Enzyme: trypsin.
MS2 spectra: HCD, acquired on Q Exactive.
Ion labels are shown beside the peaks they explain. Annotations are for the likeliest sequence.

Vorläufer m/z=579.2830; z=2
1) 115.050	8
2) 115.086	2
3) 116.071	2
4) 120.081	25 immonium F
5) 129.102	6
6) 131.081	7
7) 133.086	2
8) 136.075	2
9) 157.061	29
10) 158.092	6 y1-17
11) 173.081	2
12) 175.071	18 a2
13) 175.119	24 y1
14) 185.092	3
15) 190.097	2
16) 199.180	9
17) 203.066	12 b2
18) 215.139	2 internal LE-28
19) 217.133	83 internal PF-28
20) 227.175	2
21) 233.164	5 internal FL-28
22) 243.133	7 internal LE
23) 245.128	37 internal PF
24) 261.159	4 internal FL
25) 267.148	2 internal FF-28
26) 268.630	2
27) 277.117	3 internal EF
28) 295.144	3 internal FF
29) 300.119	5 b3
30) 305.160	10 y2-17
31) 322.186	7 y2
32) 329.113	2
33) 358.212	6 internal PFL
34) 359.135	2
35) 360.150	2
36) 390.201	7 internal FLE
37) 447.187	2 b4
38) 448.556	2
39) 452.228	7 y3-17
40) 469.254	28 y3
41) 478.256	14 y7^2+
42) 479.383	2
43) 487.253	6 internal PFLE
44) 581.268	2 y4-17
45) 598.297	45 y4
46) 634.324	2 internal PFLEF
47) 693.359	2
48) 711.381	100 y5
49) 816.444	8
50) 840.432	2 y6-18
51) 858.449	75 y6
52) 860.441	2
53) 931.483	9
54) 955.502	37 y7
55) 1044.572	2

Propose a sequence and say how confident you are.
SDPFLEFFR
Assignment confidence: very high